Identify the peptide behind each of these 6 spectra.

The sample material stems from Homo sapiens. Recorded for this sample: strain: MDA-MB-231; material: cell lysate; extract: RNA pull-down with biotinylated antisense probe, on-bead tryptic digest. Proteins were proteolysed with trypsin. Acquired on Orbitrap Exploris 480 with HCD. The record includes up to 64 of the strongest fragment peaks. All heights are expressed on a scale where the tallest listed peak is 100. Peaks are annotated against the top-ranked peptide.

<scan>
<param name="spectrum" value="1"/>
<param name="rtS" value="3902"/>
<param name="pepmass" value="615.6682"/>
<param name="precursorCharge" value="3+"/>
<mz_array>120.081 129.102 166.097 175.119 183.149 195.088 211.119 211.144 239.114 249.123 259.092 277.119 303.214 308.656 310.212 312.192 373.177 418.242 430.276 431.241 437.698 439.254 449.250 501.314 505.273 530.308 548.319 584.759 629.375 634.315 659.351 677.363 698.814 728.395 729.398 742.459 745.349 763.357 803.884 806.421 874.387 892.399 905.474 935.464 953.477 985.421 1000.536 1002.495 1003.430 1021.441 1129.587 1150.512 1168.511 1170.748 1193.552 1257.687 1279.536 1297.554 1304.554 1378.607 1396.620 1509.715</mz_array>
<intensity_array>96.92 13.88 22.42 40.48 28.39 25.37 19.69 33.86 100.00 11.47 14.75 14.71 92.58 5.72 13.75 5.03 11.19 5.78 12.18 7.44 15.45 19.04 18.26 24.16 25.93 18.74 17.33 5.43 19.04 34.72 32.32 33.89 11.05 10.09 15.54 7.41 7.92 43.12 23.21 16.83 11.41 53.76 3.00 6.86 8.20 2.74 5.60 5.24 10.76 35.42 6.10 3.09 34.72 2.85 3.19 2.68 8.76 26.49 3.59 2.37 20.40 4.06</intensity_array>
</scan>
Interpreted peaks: y(1) (175.12), y(4) (430.28), y(5) (501.31), y(6) (629.38), y(7) (742.46), y(9) (1000.54), y(10) (1129.59), y(11) (1257.69)
Call: M[Oxidation]QLAKKEEELQAALAR (fairly high)

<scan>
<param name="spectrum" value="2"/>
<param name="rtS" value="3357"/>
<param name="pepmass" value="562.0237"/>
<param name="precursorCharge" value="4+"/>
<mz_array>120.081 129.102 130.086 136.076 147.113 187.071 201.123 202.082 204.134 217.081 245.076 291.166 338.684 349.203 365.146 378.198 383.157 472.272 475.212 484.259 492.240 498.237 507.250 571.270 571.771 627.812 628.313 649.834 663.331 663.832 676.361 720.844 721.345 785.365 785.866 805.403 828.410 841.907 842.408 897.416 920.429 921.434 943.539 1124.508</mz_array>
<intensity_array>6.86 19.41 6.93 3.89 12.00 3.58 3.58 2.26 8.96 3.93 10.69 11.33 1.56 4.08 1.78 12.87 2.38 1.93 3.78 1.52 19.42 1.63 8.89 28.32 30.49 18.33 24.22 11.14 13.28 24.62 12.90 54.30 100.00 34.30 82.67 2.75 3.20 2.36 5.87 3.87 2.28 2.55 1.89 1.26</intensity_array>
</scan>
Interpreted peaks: y(1) (147.11), y(2) (204.13), y(3) (291.17), y(4) (378.20), y(5) (492.24), y(7) (676.36), y(7)^2 (338.68), y(8) (805.40), y(9) (920.43), b(4) (484.26), b(9)^2 (571.27), b(10)^2 (627.81), b(11)^2 (663.33), b(12)^2 (720.84), b(13)^2 (785.37), b(14)^2 (841.91), y(1)-H2O (129.10), y(1)-NH3 (130.09), y(5)-NH3 (475.21), b(8)-NH3^2 (498.24), b(9)-NH3 (1124.51), internal-AD (187.07), internal-NS (202.08), internal-DE-CO (217.08), internal-DE (245.08), b(9)^2 isotope (571.77), b(10)^2 isotope (628.31), y(9) isotope (921.43)
Call: RQAQQERDELADEIANSSGK (high)

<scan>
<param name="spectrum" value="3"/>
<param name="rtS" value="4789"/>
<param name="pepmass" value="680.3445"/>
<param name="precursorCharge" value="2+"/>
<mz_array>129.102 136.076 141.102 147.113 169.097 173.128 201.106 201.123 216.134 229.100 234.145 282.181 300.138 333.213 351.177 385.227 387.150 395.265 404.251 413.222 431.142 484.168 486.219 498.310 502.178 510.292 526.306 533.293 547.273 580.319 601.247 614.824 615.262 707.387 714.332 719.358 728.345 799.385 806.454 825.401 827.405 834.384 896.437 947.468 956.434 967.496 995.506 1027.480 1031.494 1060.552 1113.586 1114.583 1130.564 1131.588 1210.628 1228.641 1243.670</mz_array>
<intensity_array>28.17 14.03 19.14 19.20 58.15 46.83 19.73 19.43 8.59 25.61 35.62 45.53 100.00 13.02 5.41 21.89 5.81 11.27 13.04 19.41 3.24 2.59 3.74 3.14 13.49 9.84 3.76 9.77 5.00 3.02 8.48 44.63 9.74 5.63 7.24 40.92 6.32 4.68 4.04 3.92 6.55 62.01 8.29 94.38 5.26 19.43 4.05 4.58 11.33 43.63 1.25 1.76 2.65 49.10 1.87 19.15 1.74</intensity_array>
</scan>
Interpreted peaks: y(1) (147.11), y(2) (234.15), y(3) (333.21), y(4) (404.25), y(5) (533.29), y(7) (719.36), y(8) (834.38), y(9) (947.47), y(10) (1060.55), y(11) (1131.59), y(12) (1228.64), y(12)^2 (614.82), b(2) (229.10), b(3) (300.14), b(4) (413.22), b(5) (526.31), b(9) (956.43), b(10) (1027.48), y(1)-H2O (129.10), y(2)-H2O (216.13), y(7)-H2O^2 (351.18), y(11)-H2O (1113.59), y(12)-H2O (1210.63), a(2) (201.11), a(4) (385.23), a(5) (498.31), internal-PA-CO (141.10), internal-PA (169.10), internal-PAI (282.18), internal-GEEA (387.15), internal-PAIL (395.27), internal-DGEE (431.14), internal-PAILD (510.29)
Call: MPAILDGEEAVSK (high)

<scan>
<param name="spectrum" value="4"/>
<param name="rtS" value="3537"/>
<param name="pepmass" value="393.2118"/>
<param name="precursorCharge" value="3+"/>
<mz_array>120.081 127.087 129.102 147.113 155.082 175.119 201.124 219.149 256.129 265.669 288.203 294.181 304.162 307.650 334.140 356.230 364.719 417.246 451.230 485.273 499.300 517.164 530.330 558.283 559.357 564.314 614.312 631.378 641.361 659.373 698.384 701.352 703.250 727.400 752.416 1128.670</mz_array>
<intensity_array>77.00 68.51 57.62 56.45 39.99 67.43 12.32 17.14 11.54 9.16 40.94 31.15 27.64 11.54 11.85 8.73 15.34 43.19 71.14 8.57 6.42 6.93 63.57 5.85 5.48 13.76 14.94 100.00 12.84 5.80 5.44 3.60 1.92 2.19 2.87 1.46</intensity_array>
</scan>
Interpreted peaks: y(1) (175.12), y(2) (304.16), y(3) (451.23), y(4) (564.31), b(3) (356.23), b(4) (485.27), b(5) (614.31), b(6) (727.40), b(2)-H2O^2 (120.08)
Call: KQVEELFER (high)

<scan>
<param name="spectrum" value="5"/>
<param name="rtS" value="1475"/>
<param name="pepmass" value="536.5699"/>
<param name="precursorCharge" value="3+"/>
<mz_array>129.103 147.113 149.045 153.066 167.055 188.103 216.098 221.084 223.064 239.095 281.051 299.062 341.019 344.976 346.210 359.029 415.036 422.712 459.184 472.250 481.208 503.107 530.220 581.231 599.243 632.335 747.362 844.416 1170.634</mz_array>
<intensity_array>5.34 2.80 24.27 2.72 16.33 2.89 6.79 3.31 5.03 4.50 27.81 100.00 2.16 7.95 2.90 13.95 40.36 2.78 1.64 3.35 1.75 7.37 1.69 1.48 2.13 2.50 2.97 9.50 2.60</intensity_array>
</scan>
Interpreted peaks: y(1) (147.11), y(3) (346.21), y(6) (632.34), y(7) (747.36), y(8) (844.42), y(8)^2 (422.71), b(2) (216.10), b(4) (459.18), b(5) (530.22), y(1)-H2O (129.10), b(6)-H2O (599.24), a(2) (188.10)
Call: NTDQASM[Oxidation]PDNTAAQK (fairly high)

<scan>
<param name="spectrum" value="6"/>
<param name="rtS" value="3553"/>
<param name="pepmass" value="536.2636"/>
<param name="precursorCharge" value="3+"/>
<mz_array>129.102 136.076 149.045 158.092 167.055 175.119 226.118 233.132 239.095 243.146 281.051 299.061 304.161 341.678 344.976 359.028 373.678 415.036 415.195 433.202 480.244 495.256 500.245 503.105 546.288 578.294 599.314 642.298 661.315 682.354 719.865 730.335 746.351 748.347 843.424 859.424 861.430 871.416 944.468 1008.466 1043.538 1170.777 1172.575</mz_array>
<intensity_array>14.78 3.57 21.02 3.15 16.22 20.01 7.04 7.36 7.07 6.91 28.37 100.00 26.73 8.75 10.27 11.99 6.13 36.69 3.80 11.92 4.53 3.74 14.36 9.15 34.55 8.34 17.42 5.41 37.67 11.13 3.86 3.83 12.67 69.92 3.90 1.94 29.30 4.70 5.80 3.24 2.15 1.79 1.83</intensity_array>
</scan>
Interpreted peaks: y(1) (175.12), y(2) (304.16), y(3) (433.20), y(4) (546.29), y(5) (661.32), y(6) (748.35), y(7) (861.43), y(8) (1008.47), b(2) (243.15), b(4) (500.25), b(5) (599.31), b(6) (746.35), b(6)^2 (373.68), y(1)-NH3 (158.09), y(3)-H2O (415.20), y(6)-H2O (730.34), y(7)-H2O (843.42), y(8)-CH4SO (944.47), y(9)-CH4SO (1043.54), y(10)-CH4SO (1172.58), b(2)-NH3 (226.12), b(6)-CH4SO (682.35)
Call: NKQEVM[Oxidation]ISDLEER (high)